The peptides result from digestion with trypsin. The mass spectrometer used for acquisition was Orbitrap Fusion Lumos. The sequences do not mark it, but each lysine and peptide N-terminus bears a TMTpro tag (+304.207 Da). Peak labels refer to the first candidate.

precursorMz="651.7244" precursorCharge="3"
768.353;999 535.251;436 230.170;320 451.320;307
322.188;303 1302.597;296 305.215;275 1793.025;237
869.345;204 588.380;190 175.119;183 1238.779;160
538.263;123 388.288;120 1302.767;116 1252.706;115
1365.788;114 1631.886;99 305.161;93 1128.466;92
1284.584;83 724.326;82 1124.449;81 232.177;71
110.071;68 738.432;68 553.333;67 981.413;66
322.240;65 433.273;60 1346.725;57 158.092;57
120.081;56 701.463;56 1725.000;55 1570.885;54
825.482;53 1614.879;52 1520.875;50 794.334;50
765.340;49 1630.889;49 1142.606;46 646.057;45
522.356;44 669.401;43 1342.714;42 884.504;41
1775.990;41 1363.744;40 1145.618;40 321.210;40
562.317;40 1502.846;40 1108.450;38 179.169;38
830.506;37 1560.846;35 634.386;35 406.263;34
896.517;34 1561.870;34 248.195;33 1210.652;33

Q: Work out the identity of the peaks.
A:
y1	451.32
y2	588.38
y3	701.46
y4	830.51
b1	433.27
b2	562.32
b5	1252.71
b6	1365.79
b7	1502.85
b4-H2O^2	553.33
immonium H	110.07
cleaved tag	305.22

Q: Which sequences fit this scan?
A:
1. QEKEELHK: 99%

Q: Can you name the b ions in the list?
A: b1, b2, b5, b6 and b7.

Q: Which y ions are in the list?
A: y1, y2, y3 and y4.